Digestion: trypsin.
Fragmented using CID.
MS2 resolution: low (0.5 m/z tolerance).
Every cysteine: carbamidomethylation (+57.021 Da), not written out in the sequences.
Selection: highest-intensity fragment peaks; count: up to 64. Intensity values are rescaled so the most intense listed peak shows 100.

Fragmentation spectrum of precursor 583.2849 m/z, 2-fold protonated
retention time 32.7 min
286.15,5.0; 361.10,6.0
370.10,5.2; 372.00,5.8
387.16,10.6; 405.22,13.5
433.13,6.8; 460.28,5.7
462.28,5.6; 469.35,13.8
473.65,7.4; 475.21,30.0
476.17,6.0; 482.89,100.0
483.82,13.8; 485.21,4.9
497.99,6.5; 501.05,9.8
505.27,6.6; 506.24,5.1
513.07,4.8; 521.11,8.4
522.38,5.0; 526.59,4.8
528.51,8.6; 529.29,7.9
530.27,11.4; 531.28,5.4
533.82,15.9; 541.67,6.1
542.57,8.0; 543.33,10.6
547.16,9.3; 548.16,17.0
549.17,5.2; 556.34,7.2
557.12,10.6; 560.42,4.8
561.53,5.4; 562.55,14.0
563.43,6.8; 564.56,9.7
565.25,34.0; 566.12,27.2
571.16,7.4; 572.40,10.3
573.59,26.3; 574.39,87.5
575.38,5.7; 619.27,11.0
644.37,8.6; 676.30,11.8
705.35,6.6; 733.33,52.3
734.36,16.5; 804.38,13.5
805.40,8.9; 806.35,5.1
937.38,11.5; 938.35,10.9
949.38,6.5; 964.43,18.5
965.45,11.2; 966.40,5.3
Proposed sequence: LDGFGGGGGSSVR
ID confidence: 0.99
Other possibilities: -
PTMs: none
Molecular formula: C48H76N16O18
Residues the ladder does not order: L1-D2, G9-S10, S11-R13
Ion assignments: parent-18^2 at 574.39; y9 at 733.33; y9 iso1 at 734.36; y11^2 at 469.35; a4 at 405.22; y8 at 676.30; y11 at 937.38; y7 at 619.27; b6 at 547.16; b4 at 433.13; y5 at 505.27; y3 at 361.10; a5 at 462.28; b3 at 286.15